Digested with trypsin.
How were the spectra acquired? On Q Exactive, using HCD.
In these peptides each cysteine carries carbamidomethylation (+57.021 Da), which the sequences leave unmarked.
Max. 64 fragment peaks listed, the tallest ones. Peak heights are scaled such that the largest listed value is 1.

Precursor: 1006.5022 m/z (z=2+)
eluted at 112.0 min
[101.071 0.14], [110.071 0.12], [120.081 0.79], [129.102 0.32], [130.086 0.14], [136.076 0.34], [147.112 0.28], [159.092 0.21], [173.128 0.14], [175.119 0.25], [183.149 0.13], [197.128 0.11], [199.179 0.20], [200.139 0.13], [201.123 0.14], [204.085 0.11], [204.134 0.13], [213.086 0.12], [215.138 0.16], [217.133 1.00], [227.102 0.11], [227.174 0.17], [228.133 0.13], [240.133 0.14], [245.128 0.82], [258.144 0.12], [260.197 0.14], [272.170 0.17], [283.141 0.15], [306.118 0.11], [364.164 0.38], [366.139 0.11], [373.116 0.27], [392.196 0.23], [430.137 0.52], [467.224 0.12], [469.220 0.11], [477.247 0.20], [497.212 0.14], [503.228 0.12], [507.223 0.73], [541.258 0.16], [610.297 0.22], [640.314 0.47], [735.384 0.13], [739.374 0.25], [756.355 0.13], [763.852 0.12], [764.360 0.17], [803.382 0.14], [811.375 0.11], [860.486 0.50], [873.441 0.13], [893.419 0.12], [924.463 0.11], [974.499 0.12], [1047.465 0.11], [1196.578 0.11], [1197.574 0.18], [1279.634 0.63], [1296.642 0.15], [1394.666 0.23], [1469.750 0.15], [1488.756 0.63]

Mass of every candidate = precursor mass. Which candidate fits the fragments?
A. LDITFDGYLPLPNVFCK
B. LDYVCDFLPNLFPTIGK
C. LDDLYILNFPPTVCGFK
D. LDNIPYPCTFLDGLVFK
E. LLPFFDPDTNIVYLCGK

Answer: E (LLPFFDPDTNIVYLCGK).

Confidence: 0.90
Identified fragments: 147.11 = y1; 204.13 = y2; 364.16 = y3; 477.25 = y4; 640.31 = y5; 739.37 = y6; 1279.63 = y11; 1394.67 = y12; 893.42 = y15 2+; 227.17 = b2; 129.10 = y1-H2O; 130.09 = y1-NH3; 199.18 = a2; 392.20 = int(PFF); 507.22 = int(PFFD); 541.26 = int(PDTNI); 120.08 = imm. F; 136.08 = imm. Y